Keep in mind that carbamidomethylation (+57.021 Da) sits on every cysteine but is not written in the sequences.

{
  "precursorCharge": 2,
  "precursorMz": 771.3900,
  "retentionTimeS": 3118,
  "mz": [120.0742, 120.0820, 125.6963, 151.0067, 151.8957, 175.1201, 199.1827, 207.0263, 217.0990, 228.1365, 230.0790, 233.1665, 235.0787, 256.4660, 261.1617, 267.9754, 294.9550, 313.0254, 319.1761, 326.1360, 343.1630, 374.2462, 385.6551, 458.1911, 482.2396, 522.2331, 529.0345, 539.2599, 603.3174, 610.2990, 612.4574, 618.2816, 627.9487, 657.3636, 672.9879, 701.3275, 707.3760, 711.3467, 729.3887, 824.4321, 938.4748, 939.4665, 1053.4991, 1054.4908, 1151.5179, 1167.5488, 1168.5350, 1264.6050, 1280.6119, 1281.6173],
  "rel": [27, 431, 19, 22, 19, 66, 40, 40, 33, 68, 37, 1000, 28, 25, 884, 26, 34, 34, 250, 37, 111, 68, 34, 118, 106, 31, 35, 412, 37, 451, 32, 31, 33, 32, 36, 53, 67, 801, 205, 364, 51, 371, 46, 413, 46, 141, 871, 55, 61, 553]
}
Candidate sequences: {"FLLNDN[Deamidated]LTAGYGSR": "very high"}
Elemental formula: C68H104N18O23 | Theoretical neutral mass: 1540.7522 Da | Mass error: +8.6 ppm | Share of listed intensity explained: 85% | Backbone bonds with an ion: 11 of 13 | Taxon: Homo sapiens | Precursor neutral mass: 1540.765 Da | Order not fixed by the main ion series: F1-L2, G12-S13
Peak annotations:
mz,ion
120.08,immonium F
175.12,y1
228.14,int LN
230.08,int ND
233.17,a2
261.16,b2
319.18,y3
343.16,int LND
374.25,b3
458.19,int LNDN[Deamidated]
482.24,y4
522.23,y5-17
539.26,y5
603.32,b5
610.30,y6
711.35,y7
824.43,y8
939.47,y9
1054.49,y10
1168.54,y11
1281.62,y12

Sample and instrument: The analysed material came from Homo sapiens. Fragmentation type: HCD.